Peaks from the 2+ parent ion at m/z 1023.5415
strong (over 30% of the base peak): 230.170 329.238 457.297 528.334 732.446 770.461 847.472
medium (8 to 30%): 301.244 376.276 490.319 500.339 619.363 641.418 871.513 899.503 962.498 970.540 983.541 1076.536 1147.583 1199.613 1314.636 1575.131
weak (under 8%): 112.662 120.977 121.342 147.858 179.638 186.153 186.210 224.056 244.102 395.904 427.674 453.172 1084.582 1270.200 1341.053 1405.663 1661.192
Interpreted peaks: cleaved tag = 230.170, a1+ = 301.244, b1+ = 329.238, y1+ = 376.276, b2+ = 457.297, y2+ = 490.319, a3+ = 500.339, b3+ = 528.334, y3+ = 619.363, b4+ = 641.418, y4+ = 732.446, b5+ = 770.461, y5+ = 847.472, a6+ = 871.513, b6+ = 899.503, y6+ = 962.498, b7+ = 970.540, y7+ = 1076.536, b8+ = 1084.582, y8+ = 1147.583, b9+ = 1199.613, b10+ = 1314.636, y10+ = 1405.663
Best candidate: (tmt)-VQALEEANN(deam)DLENK(tmt)
How sure: 0.99
PTMs: a TMT 6/10/11-plex tag on the N-terminus, deamidation on N9 and a TMT 6/10/11-plex tag on K14
Source protein: Keratin, type I cytoskeletal 9 (KRT9, P35527)
Observed mass: 2045.068 Da
Residues whose order the peaks leave open: none

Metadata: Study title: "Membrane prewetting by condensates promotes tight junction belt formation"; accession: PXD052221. The sample under study is from Canis lupus familiaris. Proteins were digested with trypsin. For these measurements the instrument was Orbitrap Fusion Lumos.